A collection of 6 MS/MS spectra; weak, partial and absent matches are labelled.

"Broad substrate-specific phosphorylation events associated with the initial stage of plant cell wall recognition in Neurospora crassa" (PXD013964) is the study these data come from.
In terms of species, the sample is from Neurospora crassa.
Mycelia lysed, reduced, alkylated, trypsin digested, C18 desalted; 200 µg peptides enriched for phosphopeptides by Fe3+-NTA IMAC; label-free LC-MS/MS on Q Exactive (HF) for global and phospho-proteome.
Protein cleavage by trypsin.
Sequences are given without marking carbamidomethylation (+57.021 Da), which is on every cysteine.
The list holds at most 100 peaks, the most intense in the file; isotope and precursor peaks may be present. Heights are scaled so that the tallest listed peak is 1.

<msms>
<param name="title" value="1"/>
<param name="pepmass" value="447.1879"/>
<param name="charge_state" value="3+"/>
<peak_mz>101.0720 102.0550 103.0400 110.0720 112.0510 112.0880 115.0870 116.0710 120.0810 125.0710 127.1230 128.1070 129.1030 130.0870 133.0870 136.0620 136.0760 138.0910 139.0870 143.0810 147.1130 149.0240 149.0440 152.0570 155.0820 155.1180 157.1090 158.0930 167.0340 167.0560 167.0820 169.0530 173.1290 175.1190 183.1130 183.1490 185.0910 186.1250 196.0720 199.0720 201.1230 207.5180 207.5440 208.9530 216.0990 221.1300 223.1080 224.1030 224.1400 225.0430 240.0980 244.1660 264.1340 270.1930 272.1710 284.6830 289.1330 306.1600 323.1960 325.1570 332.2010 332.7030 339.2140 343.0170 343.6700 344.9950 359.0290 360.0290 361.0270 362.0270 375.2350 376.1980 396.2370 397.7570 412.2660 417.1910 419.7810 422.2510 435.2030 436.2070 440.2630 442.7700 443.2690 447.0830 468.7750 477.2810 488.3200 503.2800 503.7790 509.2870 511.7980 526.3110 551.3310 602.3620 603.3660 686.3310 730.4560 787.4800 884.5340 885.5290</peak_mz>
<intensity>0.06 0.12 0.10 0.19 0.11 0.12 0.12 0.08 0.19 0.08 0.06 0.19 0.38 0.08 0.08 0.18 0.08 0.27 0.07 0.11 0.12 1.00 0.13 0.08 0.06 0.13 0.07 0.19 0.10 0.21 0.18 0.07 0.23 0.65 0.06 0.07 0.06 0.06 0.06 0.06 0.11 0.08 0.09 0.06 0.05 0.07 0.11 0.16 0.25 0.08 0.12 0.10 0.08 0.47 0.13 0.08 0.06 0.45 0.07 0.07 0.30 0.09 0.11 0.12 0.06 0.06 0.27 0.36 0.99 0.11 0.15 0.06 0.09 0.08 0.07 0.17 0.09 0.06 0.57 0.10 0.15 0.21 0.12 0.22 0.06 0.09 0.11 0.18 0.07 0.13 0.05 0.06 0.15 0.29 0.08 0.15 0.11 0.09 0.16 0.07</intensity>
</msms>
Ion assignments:
175.1190 y1
306.1600 y2
435.2030 y3
270.1930 b2
157.1090 y1-H2O
158.0930 y1-NH3
289.1330 y2-NH3
417.1910 y3-H2O
339.2140 b3-H2O
440.2630 b4-H2O
221.1300 b4-NH3 2+
102.0550 imm. E
112.0880 imm. R-NH3
436.2070 y3 isotope
Ranking:
1) RLSTS[Phospho]S[Phospho]IEMR | less likely
2) RLS[Phospho]TSS[Phospho]IEMR | less likely
3) RLS[Phospho]TS[Phospho]SIEMR | less likely
4) RLST[Phospho]S[Phospho]SIEMR | less likely
Positional isomers that this scan does not fully resolve.

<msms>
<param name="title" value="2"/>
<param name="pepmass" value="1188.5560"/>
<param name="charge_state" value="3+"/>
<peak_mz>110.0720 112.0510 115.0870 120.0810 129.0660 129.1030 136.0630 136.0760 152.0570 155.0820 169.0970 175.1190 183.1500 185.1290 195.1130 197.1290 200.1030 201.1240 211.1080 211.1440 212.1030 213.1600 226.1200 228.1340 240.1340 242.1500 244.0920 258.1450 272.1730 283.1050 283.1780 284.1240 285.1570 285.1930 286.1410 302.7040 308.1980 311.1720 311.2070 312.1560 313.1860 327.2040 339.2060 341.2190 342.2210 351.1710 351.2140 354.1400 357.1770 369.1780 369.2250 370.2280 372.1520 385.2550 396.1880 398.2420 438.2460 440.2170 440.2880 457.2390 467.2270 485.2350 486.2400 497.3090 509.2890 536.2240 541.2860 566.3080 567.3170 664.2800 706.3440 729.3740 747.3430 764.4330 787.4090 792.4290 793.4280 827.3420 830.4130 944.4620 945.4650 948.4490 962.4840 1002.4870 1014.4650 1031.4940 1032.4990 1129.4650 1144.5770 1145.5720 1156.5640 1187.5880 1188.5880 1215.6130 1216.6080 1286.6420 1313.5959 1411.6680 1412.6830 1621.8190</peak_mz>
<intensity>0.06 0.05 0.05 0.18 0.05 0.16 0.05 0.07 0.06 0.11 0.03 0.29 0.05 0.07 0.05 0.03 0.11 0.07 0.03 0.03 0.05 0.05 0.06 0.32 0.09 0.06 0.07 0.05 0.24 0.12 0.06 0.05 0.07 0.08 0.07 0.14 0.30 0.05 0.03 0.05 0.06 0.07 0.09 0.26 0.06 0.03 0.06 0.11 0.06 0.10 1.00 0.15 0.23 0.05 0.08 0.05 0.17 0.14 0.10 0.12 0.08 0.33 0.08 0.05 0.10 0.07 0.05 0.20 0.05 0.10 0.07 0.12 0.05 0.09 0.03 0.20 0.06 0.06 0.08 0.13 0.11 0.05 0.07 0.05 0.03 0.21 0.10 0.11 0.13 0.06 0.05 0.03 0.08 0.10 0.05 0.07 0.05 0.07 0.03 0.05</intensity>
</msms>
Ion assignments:
175.1190 y1
272.1730 y2
369.2250 y3
536.2240 y4
664.2800 y6
827.3420 y7
1129.4650 y10
1313.5959 y12
244.0920 b3
372.1520 b5
485.2350 b6
792.4290 b9
351.2140 y3-H2O
438.2460 y4-H3PO4
509.2890 y5-H3PO4
566.3080 y6-H3PO4
729.3740 y7-H3PO4
830.4130 y8-H3PO4
944.4620 y9-H3PO4
1031.4940 y10-H3PO4
1144.5770 y11-H3PO4
1215.6130 y12-H3PO4
1286.6420 y13-H3PO4
283.1050 b4-H2O
354.1400 b5-H2O
467.2270 b6-H2O
457.2390 a6
764.4330 a9
129.0660 int(AG)
155.0820 int(PG)
183.1500 int(LP-CO)
185.1290 int(AL)
195.1130 int(PP)
200.1030 int(AGA)
201.1240 int(LS)
211.1440 int(LP)
212.1030 int(GPG)
226.1200 int(PGA)
240.1340 int(VSA-H2O)
242.1500 int(GAL)
258.1450 int(VSA)
308.1980 int(LPP)
311.1720 int(GPGV)
313.1860 int(AGAL)
327.2040 int(ALAA)
339.2060 int(GALP)
136.0760 imm. Y
370.2280 y3 isotope
486.2400 b6 isotope
793.4280 b9 isotope
945.4650 y9-H3PO4 isotope
1032.4990 y10-H3PO4 isotope
1145.5720 y11-H3PO4 isotope
1216.6080 y12-H3PO4 isotope
Ranking:
1) GDAGALPPLPGAGS[Phospho]QSAGPGVSALAAALSNTYGAS[Phospho]PPR | less likely
2) GDAGALPPLPGAGSQS[Phospho]AGPGVSALAAALSNTYGAS[Phospho]PPR | less likely
3) GDAGALPPLPGAGSQSAGPGVS[Phospho]ALAAALSNTYGAS[Phospho]PPR | less likely
Positional isomers that this scan does not fully resolve.

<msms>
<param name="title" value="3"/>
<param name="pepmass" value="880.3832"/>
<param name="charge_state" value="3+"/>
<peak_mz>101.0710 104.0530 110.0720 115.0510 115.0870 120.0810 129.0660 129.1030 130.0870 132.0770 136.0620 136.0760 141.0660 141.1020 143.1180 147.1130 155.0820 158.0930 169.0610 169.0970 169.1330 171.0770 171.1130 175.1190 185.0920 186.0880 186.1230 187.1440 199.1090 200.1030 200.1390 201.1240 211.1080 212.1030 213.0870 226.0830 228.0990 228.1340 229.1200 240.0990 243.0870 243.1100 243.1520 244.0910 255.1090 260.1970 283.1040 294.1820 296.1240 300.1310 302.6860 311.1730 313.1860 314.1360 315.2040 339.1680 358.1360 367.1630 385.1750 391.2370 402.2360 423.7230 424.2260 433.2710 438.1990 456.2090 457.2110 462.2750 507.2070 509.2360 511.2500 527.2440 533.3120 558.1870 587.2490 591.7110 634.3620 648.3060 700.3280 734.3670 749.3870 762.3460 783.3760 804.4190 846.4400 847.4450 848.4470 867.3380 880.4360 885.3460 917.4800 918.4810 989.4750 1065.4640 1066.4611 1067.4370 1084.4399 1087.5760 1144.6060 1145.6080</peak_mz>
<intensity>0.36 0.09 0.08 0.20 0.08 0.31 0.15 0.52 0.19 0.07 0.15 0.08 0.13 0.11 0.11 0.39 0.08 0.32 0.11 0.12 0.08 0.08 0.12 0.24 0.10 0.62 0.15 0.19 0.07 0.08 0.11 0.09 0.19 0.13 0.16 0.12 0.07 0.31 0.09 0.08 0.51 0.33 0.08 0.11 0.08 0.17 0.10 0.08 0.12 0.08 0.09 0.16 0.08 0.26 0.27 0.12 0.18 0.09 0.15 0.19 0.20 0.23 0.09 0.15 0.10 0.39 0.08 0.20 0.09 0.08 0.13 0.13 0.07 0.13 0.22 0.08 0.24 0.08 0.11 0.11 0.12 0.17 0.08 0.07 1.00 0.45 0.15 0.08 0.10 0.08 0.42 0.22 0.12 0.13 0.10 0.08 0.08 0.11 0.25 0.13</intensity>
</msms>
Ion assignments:
147.1130 y1
260.1970 y2
391.2370 y3
462.2750 y4
533.3120 y5
634.3620 y6
749.3870 y7
846.4400 y8
423.7230 y8 2+
917.4800 y9
1087.5760 y11
1144.6060 y12
186.0880 b2
243.1100 b3
358.1360 b4
129.1030 y1-H2O
130.0870 y1-NH3
169.0610 b2-NH3
226.0830 b3-NH3
885.3460 b9-H3PO4
1084.4399 b11-H3PO4
158.0930 a2
200.1030 int(AAG)
228.1340 int(GGL)
244.0910 int(AGD)
296.1240 int(PDT-H2O)
300.1310 int(GGQG)
314.1360 int(PDT)
385.1750 int(APDT)
456.2090 int(PTEQ)
527.2440 int(PTEQA)
587.2490 int(PDTAAM)
101.0710 imm. Q
104.0530 imm. M
424.2260 y8 2+ isotope
457.2110 int(PTEQ) isotope
847.4450 y8 isotope
848.4470 y8 2nd isotope
918.4810 y9 isotope
1145.6080 y12 isotope
Ranking:
1) NAGDMS[Phospho]PTEQAAGGQGGLAPDTAAMLK | highly likely
2) NAGDMSPT[Phospho]EQAAGGQGGLAPDTAAMLK | less likely
Positional isomers that this scan does not fully resolve.

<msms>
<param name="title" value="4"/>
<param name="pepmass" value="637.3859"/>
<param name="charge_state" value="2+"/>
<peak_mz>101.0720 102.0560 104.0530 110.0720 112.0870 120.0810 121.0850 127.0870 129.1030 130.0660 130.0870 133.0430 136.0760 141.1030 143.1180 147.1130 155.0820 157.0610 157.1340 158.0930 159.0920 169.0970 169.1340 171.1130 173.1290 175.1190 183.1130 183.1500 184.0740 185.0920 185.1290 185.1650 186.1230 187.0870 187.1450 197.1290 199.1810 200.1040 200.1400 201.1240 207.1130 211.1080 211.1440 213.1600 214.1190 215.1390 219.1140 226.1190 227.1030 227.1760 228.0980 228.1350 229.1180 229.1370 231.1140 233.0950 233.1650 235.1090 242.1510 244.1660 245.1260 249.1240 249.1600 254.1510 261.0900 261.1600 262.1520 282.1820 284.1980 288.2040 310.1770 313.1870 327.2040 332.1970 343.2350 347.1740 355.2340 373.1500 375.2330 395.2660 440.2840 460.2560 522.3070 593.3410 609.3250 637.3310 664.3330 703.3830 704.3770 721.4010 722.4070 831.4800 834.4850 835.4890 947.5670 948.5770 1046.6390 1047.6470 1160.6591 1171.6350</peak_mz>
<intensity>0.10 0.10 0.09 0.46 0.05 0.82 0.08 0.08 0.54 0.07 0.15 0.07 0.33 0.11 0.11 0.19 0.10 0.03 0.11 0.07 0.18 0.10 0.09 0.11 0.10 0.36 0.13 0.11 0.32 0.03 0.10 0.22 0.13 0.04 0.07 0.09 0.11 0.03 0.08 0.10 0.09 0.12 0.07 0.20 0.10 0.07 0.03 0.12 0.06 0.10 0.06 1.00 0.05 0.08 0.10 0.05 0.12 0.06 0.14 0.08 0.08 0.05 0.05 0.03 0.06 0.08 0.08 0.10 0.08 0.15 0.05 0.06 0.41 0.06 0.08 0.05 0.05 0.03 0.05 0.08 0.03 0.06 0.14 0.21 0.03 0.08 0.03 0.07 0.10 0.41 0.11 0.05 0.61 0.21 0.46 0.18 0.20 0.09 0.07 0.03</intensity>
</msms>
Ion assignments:
175.1190 y1
262.1520 y2
375.2330 y3
522.3070 y4
593.3410 y5
721.4010 y6
834.4850 y7
947.5670 y8
1046.6390 y9
228.1350 b2
327.2040 b3
440.2840 b4
158.0930 y1-NH3
245.1260 y2-NH3
703.3830 y6-H2O
704.3770 y6-NH3
211.1080 b2-NH3
310.1770 b3-NH3
200.1400 a2
173.1290 int(IS-CO)
183.1130 int(IS-H2O)
185.1650 int(VL-CO)
186.1230 int(NV-CO)
199.1810 int(LL-CO)
200.1040 int(QA)
201.1240 int(IS)
213.1600 int(VL)
214.1190 int(NV)
219.1140 int(AF)
227.1760 int(LL)
233.1650 int(FI-CO)
242.1510 int(LQ)
261.1600 int(FI)
313.1870 int(LQA)
332.1970 int(AFI)
347.1740 int(QAF)
355.2340 int(LLQ)
460.2560 int(LQAF)
101.0720 imm. Q
112.0870 imm. R-NH3
120.0810 imm. F
121.0850 imm. F isotope
229.1370 b2 isotope
722.4070 y6 isotope
835.4890 y7 isotope
948.5770 y8 isotope
1047.6470 y9 isotope
Ranking:
1) INVLLQAFISR | almost certain

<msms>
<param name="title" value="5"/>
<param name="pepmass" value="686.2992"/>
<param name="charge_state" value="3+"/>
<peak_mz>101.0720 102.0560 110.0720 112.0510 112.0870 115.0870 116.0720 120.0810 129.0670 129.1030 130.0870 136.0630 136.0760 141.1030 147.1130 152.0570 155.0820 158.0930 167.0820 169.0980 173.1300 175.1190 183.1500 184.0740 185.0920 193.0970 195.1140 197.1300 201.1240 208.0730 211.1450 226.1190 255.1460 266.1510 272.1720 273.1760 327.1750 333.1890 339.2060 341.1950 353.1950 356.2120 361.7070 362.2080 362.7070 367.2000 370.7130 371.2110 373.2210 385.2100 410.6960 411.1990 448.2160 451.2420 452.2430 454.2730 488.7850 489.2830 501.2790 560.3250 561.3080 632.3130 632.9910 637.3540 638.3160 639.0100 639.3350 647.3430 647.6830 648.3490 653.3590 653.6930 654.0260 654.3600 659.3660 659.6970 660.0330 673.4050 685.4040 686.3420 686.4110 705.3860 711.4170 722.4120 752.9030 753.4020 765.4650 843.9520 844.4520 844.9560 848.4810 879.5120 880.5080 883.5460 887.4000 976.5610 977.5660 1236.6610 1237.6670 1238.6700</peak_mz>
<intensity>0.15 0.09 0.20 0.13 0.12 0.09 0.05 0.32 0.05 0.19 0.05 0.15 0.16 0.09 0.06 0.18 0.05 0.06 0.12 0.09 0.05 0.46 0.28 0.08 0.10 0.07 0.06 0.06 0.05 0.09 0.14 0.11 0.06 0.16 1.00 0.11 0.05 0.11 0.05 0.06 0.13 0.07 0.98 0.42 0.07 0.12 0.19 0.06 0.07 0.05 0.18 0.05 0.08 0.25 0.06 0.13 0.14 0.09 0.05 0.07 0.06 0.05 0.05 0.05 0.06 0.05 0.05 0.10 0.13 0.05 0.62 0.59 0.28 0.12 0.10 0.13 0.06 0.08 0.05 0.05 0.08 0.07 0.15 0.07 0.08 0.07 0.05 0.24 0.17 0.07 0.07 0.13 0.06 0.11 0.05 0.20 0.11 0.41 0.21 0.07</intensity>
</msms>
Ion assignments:
175.1190 y1
560.3250 y5
673.4050 y6
883.5460 y8
158.0930 y1-NH3
101.0720 imm. Q
102.0560 imm. E
110.0720 imm. H
112.0870 imm. R-NH3
Ranking:
1) RHS[Phospho]SDSENT[Phospho]PLIQLSGR | less likely
2) RHSSDS[Phospho]ENT[Phospho]PLIQLSGR | less likely
3) RHSS[Phospho]DSENT[Phospho]PLIQLSGR | less likely
4) RHS[Phospho]S[Phospho]DSENTPLIQLSGR | less likely
Positional isomers that this scan does not fully resolve.

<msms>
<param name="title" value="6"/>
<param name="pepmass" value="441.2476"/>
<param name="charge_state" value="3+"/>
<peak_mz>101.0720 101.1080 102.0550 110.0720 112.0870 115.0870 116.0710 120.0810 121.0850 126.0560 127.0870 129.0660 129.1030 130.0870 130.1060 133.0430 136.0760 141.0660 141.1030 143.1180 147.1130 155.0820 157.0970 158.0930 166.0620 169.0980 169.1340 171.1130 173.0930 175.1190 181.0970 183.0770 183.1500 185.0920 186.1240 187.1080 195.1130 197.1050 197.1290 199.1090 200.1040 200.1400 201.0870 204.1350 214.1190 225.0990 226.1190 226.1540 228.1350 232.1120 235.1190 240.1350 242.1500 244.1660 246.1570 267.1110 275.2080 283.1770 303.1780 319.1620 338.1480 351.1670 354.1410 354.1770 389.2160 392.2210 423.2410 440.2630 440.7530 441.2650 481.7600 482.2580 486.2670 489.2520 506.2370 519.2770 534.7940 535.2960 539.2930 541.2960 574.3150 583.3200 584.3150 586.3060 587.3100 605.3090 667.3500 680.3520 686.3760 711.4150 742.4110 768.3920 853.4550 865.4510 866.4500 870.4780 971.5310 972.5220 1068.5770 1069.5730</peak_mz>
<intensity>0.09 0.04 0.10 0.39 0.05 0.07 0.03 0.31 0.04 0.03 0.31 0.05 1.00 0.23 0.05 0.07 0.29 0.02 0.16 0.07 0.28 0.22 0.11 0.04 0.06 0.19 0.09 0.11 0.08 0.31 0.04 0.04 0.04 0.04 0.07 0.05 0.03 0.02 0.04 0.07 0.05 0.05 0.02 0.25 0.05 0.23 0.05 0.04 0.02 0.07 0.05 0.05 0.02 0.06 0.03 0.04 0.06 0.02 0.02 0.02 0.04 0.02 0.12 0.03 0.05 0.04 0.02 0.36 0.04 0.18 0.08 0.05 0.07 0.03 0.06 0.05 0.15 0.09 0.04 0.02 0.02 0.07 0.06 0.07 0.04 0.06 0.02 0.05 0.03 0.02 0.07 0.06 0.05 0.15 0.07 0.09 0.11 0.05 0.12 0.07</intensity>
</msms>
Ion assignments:
147.1130 y1
204.1350 y2
319.1620 y3
742.4110 y7
870.4780 y8
971.5310 y9
486.2670 y9 2+
1068.5770 y10
534.7940 y10 2+
583.3200 y11 2+
389.2160 y11 3+
157.0970 b2
130.0870 y1-NH3
186.1240 y2-H2O
187.1080 y2-NH3
853.4550 y8-NH3
574.3150 y11-H2O 2+
129.1030 a2
226.1540 a3
101.0720 imm. Q
101.1080 imm. K
112.0870 imm. R-NH3
130.1060 a2 isotope
535.2960 y10 2+ isotope
1069.5730 y10 isotope
Ranking:
1) VGPPTQGRPIDGK | almost certain